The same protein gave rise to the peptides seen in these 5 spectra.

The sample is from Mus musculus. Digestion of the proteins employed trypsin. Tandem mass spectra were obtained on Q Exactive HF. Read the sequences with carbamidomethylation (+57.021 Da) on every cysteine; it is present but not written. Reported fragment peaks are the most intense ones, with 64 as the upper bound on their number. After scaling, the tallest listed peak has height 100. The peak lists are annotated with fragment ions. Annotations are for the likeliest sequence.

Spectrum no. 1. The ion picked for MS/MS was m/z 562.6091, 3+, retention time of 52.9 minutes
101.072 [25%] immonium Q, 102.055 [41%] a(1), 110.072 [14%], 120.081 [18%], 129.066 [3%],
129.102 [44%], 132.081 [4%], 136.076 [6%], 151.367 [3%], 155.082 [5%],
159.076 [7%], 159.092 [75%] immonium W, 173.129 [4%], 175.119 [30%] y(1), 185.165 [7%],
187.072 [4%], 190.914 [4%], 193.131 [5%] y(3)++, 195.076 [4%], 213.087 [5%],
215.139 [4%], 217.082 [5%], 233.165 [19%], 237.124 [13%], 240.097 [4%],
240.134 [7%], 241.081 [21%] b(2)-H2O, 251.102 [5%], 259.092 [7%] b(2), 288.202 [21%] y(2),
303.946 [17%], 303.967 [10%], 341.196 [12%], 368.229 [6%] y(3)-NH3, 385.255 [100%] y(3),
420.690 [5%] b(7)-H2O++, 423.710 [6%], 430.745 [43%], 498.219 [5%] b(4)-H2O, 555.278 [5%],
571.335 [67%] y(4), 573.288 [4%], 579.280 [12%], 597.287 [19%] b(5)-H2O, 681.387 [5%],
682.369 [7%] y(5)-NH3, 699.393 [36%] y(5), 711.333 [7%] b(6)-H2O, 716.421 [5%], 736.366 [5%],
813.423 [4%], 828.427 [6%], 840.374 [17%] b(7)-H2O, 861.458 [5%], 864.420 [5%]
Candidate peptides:
1. EEEKVNEEQWPLR (almost certain, 99%)

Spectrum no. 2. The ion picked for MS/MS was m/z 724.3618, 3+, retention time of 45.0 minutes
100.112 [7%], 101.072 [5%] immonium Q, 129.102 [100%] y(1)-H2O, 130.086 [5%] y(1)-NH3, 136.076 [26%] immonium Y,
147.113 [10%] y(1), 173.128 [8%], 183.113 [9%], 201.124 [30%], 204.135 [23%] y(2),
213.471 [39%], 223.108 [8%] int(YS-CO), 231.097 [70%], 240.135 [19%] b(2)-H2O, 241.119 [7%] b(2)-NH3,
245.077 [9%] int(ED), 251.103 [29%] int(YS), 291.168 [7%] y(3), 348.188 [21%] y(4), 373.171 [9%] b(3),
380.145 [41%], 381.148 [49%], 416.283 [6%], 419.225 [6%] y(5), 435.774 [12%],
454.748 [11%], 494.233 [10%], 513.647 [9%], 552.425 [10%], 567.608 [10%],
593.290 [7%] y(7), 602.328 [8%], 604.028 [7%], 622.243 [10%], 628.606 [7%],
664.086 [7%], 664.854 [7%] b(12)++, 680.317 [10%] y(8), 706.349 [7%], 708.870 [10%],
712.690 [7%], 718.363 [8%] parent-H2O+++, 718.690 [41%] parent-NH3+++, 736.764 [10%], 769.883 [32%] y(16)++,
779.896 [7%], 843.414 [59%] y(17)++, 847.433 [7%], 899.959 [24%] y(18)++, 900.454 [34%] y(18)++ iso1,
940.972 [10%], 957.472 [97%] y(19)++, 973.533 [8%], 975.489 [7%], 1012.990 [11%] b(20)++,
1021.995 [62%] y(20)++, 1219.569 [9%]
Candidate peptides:
1. KEDLFGRPSQGLYSSSAGSGK (almost certain, 99%)

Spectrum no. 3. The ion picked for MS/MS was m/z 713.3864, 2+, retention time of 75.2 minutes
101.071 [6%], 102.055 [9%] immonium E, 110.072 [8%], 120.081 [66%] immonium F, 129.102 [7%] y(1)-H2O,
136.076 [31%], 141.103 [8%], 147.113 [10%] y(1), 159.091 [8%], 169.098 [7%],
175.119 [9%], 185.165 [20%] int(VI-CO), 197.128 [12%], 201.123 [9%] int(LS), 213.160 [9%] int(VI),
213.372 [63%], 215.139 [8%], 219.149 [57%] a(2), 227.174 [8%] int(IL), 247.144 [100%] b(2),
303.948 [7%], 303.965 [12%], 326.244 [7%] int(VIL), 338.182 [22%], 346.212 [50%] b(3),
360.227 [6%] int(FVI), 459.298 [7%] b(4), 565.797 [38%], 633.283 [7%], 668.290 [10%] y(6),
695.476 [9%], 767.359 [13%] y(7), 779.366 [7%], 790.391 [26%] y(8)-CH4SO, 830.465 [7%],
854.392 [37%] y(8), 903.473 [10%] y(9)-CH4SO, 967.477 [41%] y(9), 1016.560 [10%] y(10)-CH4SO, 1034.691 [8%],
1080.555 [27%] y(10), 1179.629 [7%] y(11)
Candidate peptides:
1. VFVILSVEM(ox)ASSK (almost certain, 99%)

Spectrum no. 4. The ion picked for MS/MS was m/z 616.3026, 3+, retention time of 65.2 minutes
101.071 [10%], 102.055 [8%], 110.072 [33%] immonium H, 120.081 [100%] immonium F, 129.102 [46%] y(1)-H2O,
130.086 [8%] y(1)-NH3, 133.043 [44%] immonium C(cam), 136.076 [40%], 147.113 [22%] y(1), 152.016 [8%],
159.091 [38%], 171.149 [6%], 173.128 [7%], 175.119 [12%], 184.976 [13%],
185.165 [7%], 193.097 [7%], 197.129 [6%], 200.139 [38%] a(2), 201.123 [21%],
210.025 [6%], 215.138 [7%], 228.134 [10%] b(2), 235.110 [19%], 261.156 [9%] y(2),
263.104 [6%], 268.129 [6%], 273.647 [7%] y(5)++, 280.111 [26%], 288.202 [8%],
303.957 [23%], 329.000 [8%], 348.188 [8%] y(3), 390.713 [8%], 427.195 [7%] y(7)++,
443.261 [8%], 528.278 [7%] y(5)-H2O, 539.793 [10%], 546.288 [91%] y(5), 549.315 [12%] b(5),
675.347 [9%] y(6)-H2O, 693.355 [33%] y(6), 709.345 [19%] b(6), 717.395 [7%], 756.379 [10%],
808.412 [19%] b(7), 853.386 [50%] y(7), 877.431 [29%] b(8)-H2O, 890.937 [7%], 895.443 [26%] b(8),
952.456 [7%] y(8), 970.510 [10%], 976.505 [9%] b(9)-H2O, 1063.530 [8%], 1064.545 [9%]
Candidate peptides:
1. NILHACVSVCFPTSNK (almost certain, 99%)

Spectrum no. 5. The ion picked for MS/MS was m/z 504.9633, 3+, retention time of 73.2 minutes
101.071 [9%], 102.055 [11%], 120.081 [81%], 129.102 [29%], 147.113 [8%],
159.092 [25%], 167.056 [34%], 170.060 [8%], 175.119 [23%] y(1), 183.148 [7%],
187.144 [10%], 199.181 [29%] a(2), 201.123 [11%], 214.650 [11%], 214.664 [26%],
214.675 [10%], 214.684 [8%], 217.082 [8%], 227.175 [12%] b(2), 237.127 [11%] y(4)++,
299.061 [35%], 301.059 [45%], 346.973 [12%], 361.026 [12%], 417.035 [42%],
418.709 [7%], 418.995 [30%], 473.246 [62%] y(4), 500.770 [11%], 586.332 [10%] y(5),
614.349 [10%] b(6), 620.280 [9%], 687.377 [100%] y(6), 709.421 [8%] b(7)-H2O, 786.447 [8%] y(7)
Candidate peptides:
1. LLTATNLVTLPNSR (almost certain, 99%)

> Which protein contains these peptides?
E3 ubiquitin-protein ligase UBR5 (Ubr5, Q80TP3).